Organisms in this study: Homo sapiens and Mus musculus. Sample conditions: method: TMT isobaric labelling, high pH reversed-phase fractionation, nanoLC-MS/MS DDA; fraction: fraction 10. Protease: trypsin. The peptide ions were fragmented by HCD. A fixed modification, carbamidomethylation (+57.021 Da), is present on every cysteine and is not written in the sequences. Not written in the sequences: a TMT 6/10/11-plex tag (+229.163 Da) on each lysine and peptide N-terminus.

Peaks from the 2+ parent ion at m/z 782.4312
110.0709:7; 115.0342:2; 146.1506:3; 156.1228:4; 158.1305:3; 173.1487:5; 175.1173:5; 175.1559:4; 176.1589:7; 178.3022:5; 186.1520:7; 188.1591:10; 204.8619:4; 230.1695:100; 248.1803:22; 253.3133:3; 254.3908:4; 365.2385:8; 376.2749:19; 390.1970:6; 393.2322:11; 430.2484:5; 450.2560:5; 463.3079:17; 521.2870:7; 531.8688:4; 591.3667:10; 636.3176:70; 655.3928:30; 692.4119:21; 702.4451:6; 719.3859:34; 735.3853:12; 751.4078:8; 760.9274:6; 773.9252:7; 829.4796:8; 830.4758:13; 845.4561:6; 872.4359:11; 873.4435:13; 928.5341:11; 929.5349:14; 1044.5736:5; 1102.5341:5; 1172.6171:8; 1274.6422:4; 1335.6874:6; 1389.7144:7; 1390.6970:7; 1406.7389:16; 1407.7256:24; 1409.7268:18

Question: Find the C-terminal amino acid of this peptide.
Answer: K, lysine.

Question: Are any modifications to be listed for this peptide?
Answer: Modifications to report: none.

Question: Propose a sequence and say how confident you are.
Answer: YGADVHTQSK
ID confidence: 99%

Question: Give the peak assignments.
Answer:
230.1695  cleaved tag
636.3176  b4
692.4119  y4
376.2749  y1
463.3079  y2
735.3853  b5
872.4359  b6
928.5341  y6
393.2322  b1
591.3667  y3
829.4796  y5
365.2385  a1
110.0709  H immonium
773.9252  prec-17^2
521.2870  b3
450.2560  b2

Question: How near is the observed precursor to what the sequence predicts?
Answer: By calculation the m/z is 782.4302, which means an error of +1.3 ppm.

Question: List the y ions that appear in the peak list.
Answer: y1, y2, y3, y4, y5 and y6.

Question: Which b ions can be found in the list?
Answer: b1, b2, b3, b4, b5 and b6.

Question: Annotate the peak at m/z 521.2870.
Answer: The ion observed at m/z 521.2870 is b3. It represents the first 3 residues (YGA), charge 1+.